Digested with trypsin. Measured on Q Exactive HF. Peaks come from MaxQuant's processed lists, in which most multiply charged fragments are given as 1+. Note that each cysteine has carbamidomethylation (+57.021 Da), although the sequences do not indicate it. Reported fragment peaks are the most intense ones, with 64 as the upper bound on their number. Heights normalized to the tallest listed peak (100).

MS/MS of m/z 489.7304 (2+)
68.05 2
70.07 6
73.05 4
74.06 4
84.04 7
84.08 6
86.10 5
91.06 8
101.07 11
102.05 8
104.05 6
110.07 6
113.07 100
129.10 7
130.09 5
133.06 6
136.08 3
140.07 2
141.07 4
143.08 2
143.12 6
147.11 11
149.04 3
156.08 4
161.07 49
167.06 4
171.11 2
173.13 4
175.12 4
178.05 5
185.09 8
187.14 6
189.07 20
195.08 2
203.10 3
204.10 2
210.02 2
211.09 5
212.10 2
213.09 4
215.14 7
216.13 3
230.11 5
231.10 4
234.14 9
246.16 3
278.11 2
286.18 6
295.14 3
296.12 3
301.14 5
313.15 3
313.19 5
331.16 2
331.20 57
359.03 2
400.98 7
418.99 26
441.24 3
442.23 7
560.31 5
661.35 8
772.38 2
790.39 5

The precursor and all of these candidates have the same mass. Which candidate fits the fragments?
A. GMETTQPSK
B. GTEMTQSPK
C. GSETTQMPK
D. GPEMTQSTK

A - GMETTQPSK. Looking at matched b and y ions, we get 7 for A, 3 for B, 1 for C and 1 for D.

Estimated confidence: 99%
Fragment annotation: {"y3": 331.20, "a2": 161.07, "b2": 189.07, "immonium Q": 101.07, "y1": 147.11, "y2": 234.14, "immonium E": 102.05, "y6": 661.35, "y1-H2O": 129.10, "immonium E-H2O": 84.04, "y4-NH3": 442.23, "immonium K-NH3": 84.08, "immonium P": 70.07, "immonium M": 104.05, "y3-H2O": 313.19, "y5": 560.31, "y1-NH3": 130.09, "y7": 790.39, "immonium T": 74.06, "y4-H2O": 441.24, "int(QPS)": 313.15, "y2-H2O": 216.13, "int(QPS-H2O)": 295.14, "y7-H2O": 772.38}